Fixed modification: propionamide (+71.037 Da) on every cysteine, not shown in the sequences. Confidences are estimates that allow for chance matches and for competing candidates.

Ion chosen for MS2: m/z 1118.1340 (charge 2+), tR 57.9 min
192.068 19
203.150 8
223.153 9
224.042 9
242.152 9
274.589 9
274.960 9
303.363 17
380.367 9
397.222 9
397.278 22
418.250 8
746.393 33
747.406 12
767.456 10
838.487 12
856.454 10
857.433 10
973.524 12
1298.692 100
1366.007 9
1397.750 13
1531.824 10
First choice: VLLALQEAVPEVVQPTSVQSK
Reliability: probable
Modifications: none
Calculated mass: 2234.2522 Da
Mass error: +0.6 ppm
Backbone bonds with an ion: 6 of 20
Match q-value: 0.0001
Source protein: Probable ATP-dependent RNA helicase DDX28 (Ddx28, Q9CWT6)
Protein's organism: Mus musculus
Residues the ladder does not order: V1-A4, L5-E7, P10-V12, V13-Q14, P15-K21
Assignments:
- 1298.692: y12
- 746.393: y7
- 397.278: b4
- 1397.750: y13
- 973.524: y9
- 838.487: b8
- 857.433: y8-NH3
- 767.456: b7
- 856.454: y8-H2O

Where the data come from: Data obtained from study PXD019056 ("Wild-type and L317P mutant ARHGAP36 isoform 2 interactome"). The sample analysed here came from Mus musculus. The sample: strain: NIH-3T3; material: fibroblast cells; treatment: retroviral transduction of ARHGAP36-LAP; time: 24 hours after transduction; medium: DMEM with 10% calf serum; extract: LAP tandem affinity purification (anti-GFP and S-protein beads), on-bead digest. For digestion, trypsin was used.